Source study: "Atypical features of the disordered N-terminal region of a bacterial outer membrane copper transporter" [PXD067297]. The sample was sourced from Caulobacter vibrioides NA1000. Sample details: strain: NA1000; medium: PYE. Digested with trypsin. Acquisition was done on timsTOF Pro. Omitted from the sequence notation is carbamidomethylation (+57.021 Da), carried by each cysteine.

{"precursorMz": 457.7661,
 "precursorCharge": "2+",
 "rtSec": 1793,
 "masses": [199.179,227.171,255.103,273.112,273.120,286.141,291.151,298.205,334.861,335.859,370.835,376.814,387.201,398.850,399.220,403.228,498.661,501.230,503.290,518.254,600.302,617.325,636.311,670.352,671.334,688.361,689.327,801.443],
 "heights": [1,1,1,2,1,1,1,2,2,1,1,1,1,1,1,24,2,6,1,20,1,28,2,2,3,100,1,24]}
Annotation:
ion	m/z
y3 +IDR	403.228
y4 +D	518.254
y5 +V	617.325
y6 +A	688.361
y7 +L	801.443
b2 +IL	227.171
y2-NH3	273.120
y4-NH3	501.230
y5-NH3	600.302
y6-H2O	670.352
y6-NH3	671.334
a2	199.179
int. LAVD	399.220
Proposed peptide: ILAVDIDR
Assignment confidence: confident
Mods: none | Monoisotopic mass: 913.5233 Da | Error: -6.2 ppm | Share of listed intensity explained: 91% | Bonds covered: 5 of 7 | Protein's organism: Caulobacter vibrioides | Order not shown by the fragments: I6-R8